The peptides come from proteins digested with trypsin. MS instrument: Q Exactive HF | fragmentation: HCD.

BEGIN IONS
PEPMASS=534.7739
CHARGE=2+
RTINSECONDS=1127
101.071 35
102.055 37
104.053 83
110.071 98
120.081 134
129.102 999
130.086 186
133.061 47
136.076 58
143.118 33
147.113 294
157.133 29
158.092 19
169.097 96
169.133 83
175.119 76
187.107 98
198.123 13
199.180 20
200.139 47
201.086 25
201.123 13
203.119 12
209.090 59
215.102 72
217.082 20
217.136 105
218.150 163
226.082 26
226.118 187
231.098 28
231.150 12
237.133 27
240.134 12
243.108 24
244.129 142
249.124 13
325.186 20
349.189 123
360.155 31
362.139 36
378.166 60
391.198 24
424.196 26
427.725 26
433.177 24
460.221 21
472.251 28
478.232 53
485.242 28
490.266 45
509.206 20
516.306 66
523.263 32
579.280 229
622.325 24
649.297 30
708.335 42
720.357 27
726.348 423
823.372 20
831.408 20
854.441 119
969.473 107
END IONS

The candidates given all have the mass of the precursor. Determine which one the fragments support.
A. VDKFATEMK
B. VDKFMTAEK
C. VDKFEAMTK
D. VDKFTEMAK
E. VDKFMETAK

Option D, VDKFTEMAK.

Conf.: confident
Annotated peaks:
102.055 E immonium
104.053 M immonium
120.081 F immonium
129.102 y1-H2O
130.086 y1-NH3
147.113 y1
187.107 a2
200.139 y2-H2O
201.123 y2-NH3
215.102 b2
218.150 y2
231.098 internal-TE
244.129 internal-DK
249.124 internal-FT
325.186 b3-H2O
349.189 y3
360.155 internal-FTE-H2O
362.139 internal-TEM
378.166 internal-FTE
391.198 internal-DKF
427.725 y7++
433.177 internal-TEMA
460.221 y4-H2O
472.251 b4-H2O
478.232 y4
485.242 y8++
490.266 b4
509.206 internal-FTEM
579.280 y5
708.335 y6-H2O
720.357 b6
726.348 y6
854.441 y7
969.473 y8